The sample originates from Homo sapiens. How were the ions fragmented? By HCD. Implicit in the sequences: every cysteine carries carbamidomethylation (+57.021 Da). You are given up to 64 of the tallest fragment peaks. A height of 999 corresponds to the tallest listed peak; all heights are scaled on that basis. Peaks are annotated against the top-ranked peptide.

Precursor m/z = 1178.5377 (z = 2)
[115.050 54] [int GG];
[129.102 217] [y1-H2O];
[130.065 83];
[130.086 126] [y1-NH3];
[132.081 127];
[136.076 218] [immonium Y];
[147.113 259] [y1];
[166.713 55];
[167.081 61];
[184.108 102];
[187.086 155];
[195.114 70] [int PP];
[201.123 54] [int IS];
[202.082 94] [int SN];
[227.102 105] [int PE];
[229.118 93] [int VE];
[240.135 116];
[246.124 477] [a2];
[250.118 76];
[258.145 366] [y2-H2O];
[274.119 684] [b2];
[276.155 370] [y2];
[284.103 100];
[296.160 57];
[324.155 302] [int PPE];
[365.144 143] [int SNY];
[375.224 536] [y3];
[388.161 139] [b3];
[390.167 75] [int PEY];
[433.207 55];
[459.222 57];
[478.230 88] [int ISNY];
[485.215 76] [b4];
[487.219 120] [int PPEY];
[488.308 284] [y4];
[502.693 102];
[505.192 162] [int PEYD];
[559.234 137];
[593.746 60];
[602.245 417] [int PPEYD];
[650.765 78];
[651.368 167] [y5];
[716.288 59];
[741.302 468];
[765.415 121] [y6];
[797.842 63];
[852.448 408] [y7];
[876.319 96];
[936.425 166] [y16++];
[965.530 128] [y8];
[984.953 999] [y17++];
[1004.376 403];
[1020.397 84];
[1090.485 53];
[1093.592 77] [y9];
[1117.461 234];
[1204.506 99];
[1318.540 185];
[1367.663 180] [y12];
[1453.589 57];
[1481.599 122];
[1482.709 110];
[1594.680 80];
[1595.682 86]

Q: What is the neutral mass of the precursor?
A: It comes to 2355.061 Da, via (m/z − 1.00728) × 2.

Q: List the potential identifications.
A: SWNPPEYDGGCQISNYIVEK (99%)

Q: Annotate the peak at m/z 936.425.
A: m/z 936.425, ion y16++, the last 16 residues (PEYDGGCQISNYIVEK), charge 2+.

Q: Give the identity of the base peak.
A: The ion y17++ gives the peak at m/z 984.953; it corresponds to the last 17 residues (PPEYDGGCQISNYIVEK), charge 2+.